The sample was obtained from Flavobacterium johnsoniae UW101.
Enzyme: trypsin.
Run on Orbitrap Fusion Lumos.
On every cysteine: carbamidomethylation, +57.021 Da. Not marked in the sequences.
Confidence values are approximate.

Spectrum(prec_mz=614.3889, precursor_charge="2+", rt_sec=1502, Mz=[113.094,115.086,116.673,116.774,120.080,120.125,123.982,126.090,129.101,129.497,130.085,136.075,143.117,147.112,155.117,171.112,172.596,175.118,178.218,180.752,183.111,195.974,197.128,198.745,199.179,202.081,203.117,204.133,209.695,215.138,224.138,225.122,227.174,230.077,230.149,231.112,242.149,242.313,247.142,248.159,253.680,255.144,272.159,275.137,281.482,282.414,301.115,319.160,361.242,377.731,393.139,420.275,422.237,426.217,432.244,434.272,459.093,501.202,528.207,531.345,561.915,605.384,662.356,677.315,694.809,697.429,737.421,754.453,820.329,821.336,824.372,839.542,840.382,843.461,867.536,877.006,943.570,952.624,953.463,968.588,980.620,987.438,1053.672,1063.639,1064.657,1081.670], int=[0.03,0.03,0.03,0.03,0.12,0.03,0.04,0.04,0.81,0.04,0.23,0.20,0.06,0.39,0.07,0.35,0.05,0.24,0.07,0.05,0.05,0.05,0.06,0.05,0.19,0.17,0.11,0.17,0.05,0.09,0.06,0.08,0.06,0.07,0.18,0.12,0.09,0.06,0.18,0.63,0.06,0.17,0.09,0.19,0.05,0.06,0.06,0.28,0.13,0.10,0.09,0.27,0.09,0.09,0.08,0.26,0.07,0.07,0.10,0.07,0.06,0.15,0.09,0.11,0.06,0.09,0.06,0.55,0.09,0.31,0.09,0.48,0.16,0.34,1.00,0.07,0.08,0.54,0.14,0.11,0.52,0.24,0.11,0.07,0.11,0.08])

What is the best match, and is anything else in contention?
  KRAEVLGIITK: 99%

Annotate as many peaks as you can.
867.54	b8
129.10	y1-H2O
248.16	y2
754.45	b7
952.62	a9
980.62	b9
839.54	a8
147.11	y1
434.27	b8(2+)
130.09	y1-NH3
230.15	y2-H2O
605.38	precursor-H2O(2+)
361.24	y3
1053.67	a10
377.73	b7(2+)
697.43	b6
1081.67	b10
943.57	y9
531.35	y5
737.42	b7-NH3

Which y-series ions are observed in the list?
y1, y2, y3, y5 and y9.

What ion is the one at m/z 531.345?
The peak at m/z 531.345 is y5: the last 5 residues (GIITK), charge 1+.

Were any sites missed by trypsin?
2 missed, following K1 and R2.